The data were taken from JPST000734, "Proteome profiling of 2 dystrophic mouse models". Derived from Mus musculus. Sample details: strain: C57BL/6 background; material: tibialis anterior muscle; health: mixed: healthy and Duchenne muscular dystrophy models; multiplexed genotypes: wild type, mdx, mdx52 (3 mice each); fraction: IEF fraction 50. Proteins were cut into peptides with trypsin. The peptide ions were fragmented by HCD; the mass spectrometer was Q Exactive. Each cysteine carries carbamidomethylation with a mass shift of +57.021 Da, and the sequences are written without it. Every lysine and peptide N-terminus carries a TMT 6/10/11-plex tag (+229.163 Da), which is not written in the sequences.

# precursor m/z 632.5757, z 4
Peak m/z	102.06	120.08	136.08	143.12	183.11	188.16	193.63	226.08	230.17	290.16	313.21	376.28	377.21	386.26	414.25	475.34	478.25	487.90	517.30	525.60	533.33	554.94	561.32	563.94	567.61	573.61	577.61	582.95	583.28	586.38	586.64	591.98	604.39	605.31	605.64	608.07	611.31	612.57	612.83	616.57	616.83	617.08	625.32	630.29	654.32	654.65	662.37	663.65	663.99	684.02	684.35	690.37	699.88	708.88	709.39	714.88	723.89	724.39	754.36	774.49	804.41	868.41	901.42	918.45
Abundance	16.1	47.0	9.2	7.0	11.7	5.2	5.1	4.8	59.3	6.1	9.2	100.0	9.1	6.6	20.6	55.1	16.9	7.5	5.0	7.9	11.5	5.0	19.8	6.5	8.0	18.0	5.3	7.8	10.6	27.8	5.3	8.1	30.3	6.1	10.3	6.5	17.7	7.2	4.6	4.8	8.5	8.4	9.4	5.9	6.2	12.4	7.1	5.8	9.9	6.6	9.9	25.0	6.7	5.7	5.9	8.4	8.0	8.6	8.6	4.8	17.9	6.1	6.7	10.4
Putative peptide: none found
Neutral mass: 2526.274 Da